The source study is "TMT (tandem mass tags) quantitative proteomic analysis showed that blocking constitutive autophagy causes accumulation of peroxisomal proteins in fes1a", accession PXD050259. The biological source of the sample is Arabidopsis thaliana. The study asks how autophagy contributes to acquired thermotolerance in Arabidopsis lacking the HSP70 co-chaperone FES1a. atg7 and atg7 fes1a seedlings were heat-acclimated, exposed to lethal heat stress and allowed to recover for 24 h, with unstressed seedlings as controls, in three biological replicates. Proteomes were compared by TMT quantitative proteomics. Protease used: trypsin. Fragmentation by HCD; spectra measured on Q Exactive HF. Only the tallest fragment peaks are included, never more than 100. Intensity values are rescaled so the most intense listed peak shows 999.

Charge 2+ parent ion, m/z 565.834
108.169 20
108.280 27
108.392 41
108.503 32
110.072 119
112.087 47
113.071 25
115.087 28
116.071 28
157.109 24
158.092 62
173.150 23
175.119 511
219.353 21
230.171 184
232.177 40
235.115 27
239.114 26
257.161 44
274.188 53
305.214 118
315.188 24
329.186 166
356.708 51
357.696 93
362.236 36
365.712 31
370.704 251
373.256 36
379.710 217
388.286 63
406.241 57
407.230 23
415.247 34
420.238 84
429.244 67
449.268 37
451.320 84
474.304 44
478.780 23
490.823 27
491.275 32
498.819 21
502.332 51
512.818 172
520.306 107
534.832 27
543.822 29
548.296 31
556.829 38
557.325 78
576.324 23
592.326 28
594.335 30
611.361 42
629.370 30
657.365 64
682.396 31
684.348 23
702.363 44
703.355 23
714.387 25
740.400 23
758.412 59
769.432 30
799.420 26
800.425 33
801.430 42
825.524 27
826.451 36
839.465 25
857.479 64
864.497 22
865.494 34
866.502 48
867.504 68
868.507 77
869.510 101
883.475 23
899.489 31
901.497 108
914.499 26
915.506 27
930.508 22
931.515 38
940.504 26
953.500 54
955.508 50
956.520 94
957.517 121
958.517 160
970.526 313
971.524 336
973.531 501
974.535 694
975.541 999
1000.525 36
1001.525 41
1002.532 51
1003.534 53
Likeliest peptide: (+304.21)-GSAHTVVR
Chance of being right: 0.99
Chemical formula: C42[13C]7H84N14[15N]2O14
Calculated monoisotopic mass: 1129.6528 Da
Matched intensity: 30%
Bond coverage: 7 of 7
Explained peaks:
110.072,imm H
112.087,imm R-NH3
157.109,y1-H2O+
158.092,y1-NH3+
175.119,y1+
257.161,y2-NH3+
274.188,y2+
305.214,cleaved tag
329.186,b4++
362.236,b1+
370.704,b5-H2O++
373.256,y3+
379.710,b5++
420.238,b6-H2O++
429.244,b6++
449.268,b2+
474.304,y4+
478.780,b7++
520.306,b3+
556.829,parent-H2O++
557.325,parent-NH3++
594.335,y5-NH3+
611.361,y5+
629.370,a4+
657.365,b4+
682.396,y6+
740.400,b5-H2O+
758.412,b5+
769.432,y7+
839.465,b6-H2O+
857.479,b6+